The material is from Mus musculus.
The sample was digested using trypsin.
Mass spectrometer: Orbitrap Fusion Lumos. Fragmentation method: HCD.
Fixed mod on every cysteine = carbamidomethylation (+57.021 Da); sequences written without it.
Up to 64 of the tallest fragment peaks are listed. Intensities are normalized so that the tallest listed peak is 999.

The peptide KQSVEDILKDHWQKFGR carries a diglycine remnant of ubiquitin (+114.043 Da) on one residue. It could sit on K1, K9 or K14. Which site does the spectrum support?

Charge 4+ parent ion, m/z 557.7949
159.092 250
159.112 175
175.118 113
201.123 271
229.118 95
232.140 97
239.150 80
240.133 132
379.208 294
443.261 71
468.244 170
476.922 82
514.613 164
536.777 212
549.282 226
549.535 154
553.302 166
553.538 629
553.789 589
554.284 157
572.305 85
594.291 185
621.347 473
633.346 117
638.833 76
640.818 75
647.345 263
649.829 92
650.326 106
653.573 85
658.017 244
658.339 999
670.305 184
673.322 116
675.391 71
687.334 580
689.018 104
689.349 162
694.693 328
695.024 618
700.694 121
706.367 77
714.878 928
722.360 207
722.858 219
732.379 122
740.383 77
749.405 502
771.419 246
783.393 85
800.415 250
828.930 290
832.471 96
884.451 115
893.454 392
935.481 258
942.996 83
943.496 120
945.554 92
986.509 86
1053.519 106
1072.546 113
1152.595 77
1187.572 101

The site is K14: KQSVEDILKDHWQK[GG]FGR. Ion(s) y4+ at 621.347, b11++ at 647.345 and y5+ at 749.405: match for K14, no match for K9. What is seen for y9++ at 658.339, b6+ at 687.334 and y10++ at 714.878 fits K14 and does not fit K1.

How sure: high, 99%
Matched peaks:
| m/z | ion |
|---|---|
| 159.092 | Imm-W |
| 175.118 | y1+ |
| 201.123 | VE-CO internal |
| 229.118 | VE internal |
| 232.140 | y2+ |
| 239.150 | b2-H2O+ |
| 240.133 | b2-NH3+ |
| 379.208 | y3+ |
| 443.261 | b4+ |
| 468.244 | y6++ |
| 476.922 | y10+++ |
| 514.613 | y11+++ |
| 536.777 | y7++ |
| 553.538 | precursor-NH3++++ |
| 553.789 | precursor-NH3++++ 13C |
| 572.305 | b5+ |
| 594.291 | y8++ |
| 621.347 | y4+ |
| 638.833 | b11-NH3++ |
| 647.345 | b11++ |
| 649.829 | y9-NH3++ |
| 650.326 | y9-NH3++ 13C |
| 658.339 | y9++ |
| 670.305 | b6-NH3+ |
| 687.334 | b6+ |
| 700.694 | y16+++ |
| 706.367 | y10-NH3++ |
| 714.878 | y10++ |
| 732.379 | y5-NH3+ |
| 740.383 | b12++ |
| 749.405 | y5+ |
| 771.419 | y11++ |
| 783.393 | b7-NH3+ |
| 800.415 | b7+ |
| 828.930 | y12++ |
| 884.451 | y13-H2O++ |
| 893.454 | y13++ |
| 935.481 | y6+ |
| 942.996 | y14++ |
| 943.496 | y14++ 13C |
| 986.509 | y15++ |
| 1072.546 | y7+ |
| 1187.572 | y8+ |